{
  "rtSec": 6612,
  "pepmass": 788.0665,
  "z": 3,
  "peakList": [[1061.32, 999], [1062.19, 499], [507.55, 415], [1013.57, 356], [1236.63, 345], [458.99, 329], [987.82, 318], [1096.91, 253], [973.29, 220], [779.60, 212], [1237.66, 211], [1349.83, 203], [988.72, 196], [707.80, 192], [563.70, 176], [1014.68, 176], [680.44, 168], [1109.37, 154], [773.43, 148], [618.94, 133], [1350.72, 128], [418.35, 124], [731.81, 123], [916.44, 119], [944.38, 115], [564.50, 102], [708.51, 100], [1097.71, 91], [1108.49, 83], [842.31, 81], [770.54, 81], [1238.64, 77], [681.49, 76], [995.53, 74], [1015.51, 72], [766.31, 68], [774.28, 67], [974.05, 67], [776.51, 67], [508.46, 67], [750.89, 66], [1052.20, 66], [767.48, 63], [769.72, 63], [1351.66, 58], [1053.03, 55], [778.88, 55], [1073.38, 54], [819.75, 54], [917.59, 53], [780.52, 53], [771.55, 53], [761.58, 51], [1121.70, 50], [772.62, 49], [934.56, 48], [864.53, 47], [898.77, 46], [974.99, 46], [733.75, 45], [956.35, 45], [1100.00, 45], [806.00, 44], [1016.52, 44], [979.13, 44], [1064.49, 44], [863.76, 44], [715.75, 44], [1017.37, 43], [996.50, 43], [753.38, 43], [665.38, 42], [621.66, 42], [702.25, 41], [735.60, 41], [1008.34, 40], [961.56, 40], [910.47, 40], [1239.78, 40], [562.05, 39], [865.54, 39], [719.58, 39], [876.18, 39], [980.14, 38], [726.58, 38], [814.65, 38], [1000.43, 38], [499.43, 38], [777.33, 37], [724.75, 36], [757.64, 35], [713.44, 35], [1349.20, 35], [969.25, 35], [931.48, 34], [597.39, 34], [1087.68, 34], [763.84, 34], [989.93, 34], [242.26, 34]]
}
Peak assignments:
ion	m/z
y4	418.35
y6	680.44
y7	779.60
y8	916.44
y8++	458.99
y9	1013.57
y9++	507.55
y10++	563.70
y14++	814.65
y16++	944.38
y17++	987.82
y18++	1061.32
y18+++	707.80
y19++	1096.91
y19+++	731.81
b2	242.26
b9	1121.70
b10	1236.63
b10++	618.94
b11	1349.83
b14++	842.31
b16++	973.29
b19++	1108.49
y6 isotope	681.49
y7 isotope	780.52
y8 isotope	917.59
y9 isotope	1014.68
b10 isotope	1237.66
b11 isotope	1350.72
Ranked matches:
- (cam)-IAFSC(cam)VEKEDIPHVFDSIAK: 0.85
Mods: carbamidomethylation on the N-terminus and carbamidomethylation on C5 | Elemental formula: C106H164N26O33S | Theoretical neutral mass: 2361.1675 Da | Explained intensity: 57% | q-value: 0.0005 | Protein: Aspartate transaminase (NWMN_1871, A0A0H3K9C1) | Organism: Staphylococcus aureus | Order taken from the database: C5-V6, E7-E9, F15-D16, S17-A19

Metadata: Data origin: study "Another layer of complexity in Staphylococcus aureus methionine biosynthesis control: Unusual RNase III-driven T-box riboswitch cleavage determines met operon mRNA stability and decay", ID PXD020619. Sampled organism(s): Staphylococcus aureus subsp. aureus str. Newman. Experimental condition: strain: Newman; material: cells; medium: chemically defined medium without methionine; treatment: methionine addition after methionine deprivation; dose: 10 mM methionine; time: 60 min after methionine addition; method: Orbitrap Elite, label-free. The protease used was trypsin. Frag. method: CID. Expect fragment mass errors of up to 0.5 m/z.